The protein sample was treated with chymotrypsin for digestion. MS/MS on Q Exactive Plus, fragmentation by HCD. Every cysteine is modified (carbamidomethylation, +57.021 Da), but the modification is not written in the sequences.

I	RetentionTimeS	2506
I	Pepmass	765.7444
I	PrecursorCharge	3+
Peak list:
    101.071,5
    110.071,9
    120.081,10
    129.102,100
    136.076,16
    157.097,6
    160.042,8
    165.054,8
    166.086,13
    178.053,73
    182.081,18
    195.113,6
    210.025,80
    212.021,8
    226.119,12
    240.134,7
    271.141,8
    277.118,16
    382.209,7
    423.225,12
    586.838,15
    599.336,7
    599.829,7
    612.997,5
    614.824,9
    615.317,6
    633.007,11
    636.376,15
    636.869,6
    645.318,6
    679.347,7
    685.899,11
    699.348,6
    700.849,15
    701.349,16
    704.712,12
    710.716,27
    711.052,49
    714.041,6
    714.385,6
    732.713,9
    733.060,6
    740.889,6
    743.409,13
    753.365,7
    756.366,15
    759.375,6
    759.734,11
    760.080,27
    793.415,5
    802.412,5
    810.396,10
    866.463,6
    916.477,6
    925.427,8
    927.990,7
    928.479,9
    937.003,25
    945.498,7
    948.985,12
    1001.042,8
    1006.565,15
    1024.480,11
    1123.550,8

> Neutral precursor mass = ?
By the relation M = (m/z − 1.00728) × 3, M is 2294.211 Da.

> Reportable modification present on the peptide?
No reportable modification.

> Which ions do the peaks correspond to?
y1 +F = 166.086, y3 +KE = 423.225, y7 = 810.396, y8 +D = 925.427, y9 +V = 1024.480, y10 +V = 1123.550, y17²⁺ = 948.985, b2 +VG = 157.097, b3 +N = 271.141, b7 = 714.385, b9 +TT = 916.477, b11²⁺ +KK = 586.838, b12²⁺ +V = 636.376, b13²⁺ +V = 685.899, b14²⁺ +D = 743.409, b18²⁺ = 937.003, b19²⁺ +K = 1001.042, y2-H2O = 277.118, b4-NH3 = 382.209, b18-H2O²⁺ = 927.990, b18-NH3²⁺ = 928.479, a2 = 129.102, prec-H2O³⁺ = 759.734, prec-NH3³⁺ = 760.080, Imm-F = 120.081

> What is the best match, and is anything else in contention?
- VGNKSDLTTKKVVDNTTAKEF, 99%

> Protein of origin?
Ras-related protein Rab-1B (RAB1B, Q9H0U4), residues 119 to 139; it is shared, with other genes numbering 1.